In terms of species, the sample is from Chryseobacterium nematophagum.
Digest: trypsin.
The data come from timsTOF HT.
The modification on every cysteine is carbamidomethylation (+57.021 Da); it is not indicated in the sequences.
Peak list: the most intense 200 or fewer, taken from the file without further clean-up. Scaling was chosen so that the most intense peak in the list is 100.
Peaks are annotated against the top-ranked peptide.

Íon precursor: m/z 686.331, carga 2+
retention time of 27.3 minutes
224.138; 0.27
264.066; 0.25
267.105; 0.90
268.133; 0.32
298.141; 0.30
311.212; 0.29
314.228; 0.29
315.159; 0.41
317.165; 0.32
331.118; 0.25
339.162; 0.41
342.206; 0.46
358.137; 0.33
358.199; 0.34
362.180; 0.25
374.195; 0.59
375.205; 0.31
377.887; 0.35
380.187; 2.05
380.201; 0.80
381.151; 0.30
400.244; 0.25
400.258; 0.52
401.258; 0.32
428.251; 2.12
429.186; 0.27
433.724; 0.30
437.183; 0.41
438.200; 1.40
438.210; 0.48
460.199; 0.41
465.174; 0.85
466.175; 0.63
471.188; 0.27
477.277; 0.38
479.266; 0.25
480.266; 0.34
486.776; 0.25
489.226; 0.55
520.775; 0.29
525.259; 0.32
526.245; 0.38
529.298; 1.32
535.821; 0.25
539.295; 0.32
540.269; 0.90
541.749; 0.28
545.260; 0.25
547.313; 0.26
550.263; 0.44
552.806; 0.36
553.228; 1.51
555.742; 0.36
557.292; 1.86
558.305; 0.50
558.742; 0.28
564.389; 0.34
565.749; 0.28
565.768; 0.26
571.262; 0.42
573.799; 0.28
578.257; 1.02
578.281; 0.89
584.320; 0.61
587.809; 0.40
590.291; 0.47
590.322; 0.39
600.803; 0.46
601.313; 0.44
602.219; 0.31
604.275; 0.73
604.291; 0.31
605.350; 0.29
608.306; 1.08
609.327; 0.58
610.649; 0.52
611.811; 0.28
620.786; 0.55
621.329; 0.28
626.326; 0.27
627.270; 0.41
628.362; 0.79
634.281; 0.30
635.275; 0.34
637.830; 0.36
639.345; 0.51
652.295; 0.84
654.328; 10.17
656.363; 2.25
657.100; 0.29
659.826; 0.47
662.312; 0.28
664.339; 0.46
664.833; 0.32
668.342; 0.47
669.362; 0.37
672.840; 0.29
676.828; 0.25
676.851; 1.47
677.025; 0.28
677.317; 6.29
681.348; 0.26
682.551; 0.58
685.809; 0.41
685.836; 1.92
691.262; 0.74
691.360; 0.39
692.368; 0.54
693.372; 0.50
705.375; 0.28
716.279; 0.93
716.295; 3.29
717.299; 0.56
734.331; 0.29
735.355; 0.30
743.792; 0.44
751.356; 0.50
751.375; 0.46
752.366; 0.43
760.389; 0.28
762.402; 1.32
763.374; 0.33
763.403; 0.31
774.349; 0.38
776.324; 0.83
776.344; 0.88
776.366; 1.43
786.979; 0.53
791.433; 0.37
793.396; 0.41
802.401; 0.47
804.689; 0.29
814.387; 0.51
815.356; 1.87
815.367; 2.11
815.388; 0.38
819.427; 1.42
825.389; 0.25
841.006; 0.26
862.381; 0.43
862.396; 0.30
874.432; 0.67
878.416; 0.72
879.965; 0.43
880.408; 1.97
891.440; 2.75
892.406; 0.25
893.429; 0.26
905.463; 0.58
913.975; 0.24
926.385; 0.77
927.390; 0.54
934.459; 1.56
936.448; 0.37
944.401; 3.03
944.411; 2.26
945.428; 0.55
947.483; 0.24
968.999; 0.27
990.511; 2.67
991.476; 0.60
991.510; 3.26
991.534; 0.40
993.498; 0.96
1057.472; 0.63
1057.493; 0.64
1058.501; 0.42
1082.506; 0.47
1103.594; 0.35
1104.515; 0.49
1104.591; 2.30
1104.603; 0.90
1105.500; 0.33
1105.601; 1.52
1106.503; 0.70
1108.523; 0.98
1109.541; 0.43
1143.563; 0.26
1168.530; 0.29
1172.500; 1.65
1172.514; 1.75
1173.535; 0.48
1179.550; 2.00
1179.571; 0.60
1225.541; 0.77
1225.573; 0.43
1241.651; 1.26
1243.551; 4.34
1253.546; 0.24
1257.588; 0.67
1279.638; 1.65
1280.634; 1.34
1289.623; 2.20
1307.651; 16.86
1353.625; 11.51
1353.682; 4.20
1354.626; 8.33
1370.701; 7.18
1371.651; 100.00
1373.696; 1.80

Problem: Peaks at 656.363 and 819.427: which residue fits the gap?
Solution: The residue matching the gap of 163.064 is tyrosine (Y), residue mass 163.063.

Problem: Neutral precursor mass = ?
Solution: 1370.647 Da, which is the difference m/z − 1.00728 multiplied by 2.

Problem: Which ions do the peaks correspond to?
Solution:
438.200: y4
553.228: y5
716.295: y6
815.356: y7
944.401: y8
1057.493: y9
1172.514: y10
1243.551: y11
428.251: b4
557.292: b5
656.363: b6
819.427: b7
934.459: b8
1168.530: b10
1225.541: b11
652.295: y6-CH4SO
880.408: y8-CH4SO
926.385: y8-H2O
1108.523: y10-CH4SO
1179.550: y11-CH4SO
298.141: b3-NH3
540.269: b5-NH3
802.401: b7-NH3
1104.515: b10-CH4SO
604.275: b11-H2O^2
400.258: a4
529.298: a5
628.362: a6
791.433: a7
654.328: precursor-CH4SO^2
677.317: precursor-H2O^2
1371.651: precursor
717.299: y6 iso1
927.390: y8-H2O iso1
1058.501: y9 iso1

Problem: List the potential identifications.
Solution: KADIEVYDM(ox)SGK
ID confidence: very strong
Likely also present: EHLVEATNTEVK [z=2] - b5 608.306, y6 691.360, y7 762.402, y8 891.440, y9 990.511, y10 1103.594